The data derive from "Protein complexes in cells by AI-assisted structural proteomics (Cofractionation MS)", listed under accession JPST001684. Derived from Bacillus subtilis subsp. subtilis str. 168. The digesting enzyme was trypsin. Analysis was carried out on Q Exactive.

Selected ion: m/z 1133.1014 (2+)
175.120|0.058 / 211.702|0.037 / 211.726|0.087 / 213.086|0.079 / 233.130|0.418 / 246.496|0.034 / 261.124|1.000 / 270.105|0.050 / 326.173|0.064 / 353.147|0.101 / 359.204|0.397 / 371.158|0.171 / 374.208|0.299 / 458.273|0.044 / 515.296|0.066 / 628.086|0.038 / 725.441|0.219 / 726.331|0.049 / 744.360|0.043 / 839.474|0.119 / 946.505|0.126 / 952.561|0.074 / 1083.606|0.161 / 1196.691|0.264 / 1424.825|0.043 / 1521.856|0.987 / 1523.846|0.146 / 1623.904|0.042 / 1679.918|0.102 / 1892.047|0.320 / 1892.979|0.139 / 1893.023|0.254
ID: PYLPDGTPIDIMLNPLGVPSR
Assignment confidence: 99%
Modified residues: none | Error: +0.3 ppm | Bond coverage: 13 of 20 | Taxon: Bacillus subtilis | Order taken from the database: P1-Y2, P4-D5, G6-T7, P8-D10, P15-L16, P19-S20
Ions assigned: 261.124 is b2 | 1521.856 is y14 | 233.130 is a2 | 359.204 is y3 | 374.208 is b3 | 1196.691 is y11 | 725.441 is y7 | 371.158 is internal-PDGT | 1083.606 is y10 | 946.505 is y18 2+ | 839.474 is y8 | 1679.918 is y16 | 213.086 is internal-PD | 952.561 is y9 | 515.296 is y5 | 326.173 is internal-LPD | 175.120 is y1 | 458.273 is y4 | 744.360 is b7